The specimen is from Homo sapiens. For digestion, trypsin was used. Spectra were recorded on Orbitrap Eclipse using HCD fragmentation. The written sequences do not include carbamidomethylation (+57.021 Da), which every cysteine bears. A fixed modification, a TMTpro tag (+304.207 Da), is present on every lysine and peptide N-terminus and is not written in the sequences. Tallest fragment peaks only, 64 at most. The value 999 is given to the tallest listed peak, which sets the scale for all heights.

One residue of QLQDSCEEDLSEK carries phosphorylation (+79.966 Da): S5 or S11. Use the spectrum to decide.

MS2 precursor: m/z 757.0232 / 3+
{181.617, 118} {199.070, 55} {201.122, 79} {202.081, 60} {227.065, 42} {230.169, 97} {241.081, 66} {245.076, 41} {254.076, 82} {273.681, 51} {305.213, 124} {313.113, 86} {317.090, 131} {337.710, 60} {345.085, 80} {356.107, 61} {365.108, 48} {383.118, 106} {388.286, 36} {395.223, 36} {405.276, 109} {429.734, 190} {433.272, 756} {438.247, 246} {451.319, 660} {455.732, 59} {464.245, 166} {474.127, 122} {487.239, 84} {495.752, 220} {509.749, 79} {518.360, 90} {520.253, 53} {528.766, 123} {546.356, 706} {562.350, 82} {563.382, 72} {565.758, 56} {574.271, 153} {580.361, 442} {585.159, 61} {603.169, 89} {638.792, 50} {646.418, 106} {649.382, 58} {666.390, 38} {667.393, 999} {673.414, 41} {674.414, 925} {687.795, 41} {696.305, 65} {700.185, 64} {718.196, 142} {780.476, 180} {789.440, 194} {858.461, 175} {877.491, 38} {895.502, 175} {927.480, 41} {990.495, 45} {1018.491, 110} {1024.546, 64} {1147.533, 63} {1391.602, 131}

site: S5 | peptide: QLQDS(+79.97)CEEDLSEK. On the basis of y3 at 667.393, y4 at 780.476 and y5 at 895.502, the site that fits is S5, not S11.

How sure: secure, 99%
Fragment annotation:
201.122  internal-LS
227.065  internal-ED-18
245.076  internal-ED
305.213  tag ion
405.276  a1
433.272  b1
451.319  y1
518.360  a2
546.356  b2
562.350  y2-18
580.361  y2
646.418  a3
649.382  y3-18
667.393  y3
674.414  b3
780.476  y4
789.440  b4
858.461  b5-98
877.491  y5-18
895.502  y5
1018.491  b6-98
1024.546  y6
1147.533  b7-98
1391.602  b9-98